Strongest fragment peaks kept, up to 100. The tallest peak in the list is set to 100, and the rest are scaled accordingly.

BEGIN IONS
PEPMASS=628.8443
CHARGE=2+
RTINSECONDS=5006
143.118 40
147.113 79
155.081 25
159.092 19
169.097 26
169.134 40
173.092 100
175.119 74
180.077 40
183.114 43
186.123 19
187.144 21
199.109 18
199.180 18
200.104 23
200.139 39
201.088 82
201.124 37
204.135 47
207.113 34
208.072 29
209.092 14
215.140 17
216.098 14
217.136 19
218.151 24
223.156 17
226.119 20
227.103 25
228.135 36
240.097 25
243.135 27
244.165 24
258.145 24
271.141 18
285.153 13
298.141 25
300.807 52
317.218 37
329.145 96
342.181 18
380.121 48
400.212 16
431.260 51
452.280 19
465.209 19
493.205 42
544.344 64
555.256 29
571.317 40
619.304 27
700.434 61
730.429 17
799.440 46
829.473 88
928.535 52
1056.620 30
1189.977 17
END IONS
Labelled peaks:
147.113	y1
204.135	y2
317.218	y3
431.260	y4
544.344	y5
700.434	y7
829.473	y8
201.088	b2
329.145	b3
186.123	y2-H2O
173.092	a2
Proposed sequence: AEQVEGVINLGK
Est. probability: 0.99
Chemical formula: C54H93N15O19; Calculated mass: 1255.6772 Da; Intensity explained: 35%; Bonds covered: 9 of 11; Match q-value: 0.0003; Species: Rattus norvegicus; Order taken from the database: A1-E2, G6-V7

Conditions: The sample is from Rattus norvegicus. Experimental condition: strain: Sprague-Dawley; material: liver; treatment: none (standard diet alone); dose: 0 mg/kg body weight; medium: standard diet; time: 12 weeks. The peptides come from proteins digested with trypsin. Acquired on Q Exactive with HCD.